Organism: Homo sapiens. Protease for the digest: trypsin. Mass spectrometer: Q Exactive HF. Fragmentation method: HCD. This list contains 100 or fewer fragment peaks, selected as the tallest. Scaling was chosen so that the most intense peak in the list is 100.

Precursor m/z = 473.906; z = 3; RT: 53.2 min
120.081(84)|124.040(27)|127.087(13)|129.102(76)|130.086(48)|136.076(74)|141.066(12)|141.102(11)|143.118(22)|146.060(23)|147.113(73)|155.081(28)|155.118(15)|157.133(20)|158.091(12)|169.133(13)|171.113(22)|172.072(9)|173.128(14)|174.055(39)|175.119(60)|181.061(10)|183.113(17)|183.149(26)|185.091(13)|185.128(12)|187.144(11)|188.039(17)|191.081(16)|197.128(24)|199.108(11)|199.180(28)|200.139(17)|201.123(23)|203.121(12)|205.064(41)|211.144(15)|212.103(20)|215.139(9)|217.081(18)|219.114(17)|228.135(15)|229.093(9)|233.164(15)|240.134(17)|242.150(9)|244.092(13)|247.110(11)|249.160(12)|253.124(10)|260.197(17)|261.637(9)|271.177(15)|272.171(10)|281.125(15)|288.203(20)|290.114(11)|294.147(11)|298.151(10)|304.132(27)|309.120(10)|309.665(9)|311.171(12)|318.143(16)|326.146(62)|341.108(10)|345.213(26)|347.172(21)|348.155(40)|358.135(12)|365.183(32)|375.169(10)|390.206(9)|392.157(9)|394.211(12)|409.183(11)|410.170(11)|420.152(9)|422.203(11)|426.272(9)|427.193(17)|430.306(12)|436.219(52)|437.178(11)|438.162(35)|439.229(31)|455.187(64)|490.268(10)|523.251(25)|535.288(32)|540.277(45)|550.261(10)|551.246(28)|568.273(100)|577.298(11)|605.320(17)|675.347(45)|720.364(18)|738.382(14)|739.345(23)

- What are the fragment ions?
  147.113 [y_1], 365.183 [y_2], 436.219 [y_3], 535.288 [y_4], 739.345 [y_6], 211.144 [b_2], 439.229 [b_5], 568.273 [b_6], 738.382 [b_8], 129.102 [y_1-H2O], 130.086 [y_1-NH3], 347.172 [y_2-H2O], 348.155 [y_2-NH3], 675.347 [y_6-CH4SO], 422.203 [b_5-NH3], 550.261 [b_6-H2O], 551.246 [b_6-NH3], 720.364 [b_8-H2O], 183.149 [a_2], 540.277 [a_6], 212.103 [PGG internal], 229.093 [GGN internal], 304.132 [GM(ox)V internal], 326.146 [PGGN internal], 358.135 [GGNE internal], 375.169 [GM(ox)VA internal], 455.187 [PGGNE internal]

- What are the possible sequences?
  LPGGNEIGM(ox)VAW(diox)K (confidence 90%)

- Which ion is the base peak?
  m/z 568.273 corresponds to b_6, i.e. the first 6 residues (LPGGNE), charge 1+.

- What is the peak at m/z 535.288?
  The signal at m/z 535.288 corresponds to y_4, namely the last 4 residues (VAWK), charge 1+.

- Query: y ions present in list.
  y1, y2, y3, y4 and y6.

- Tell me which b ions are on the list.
  b2, b5, b6 and b8.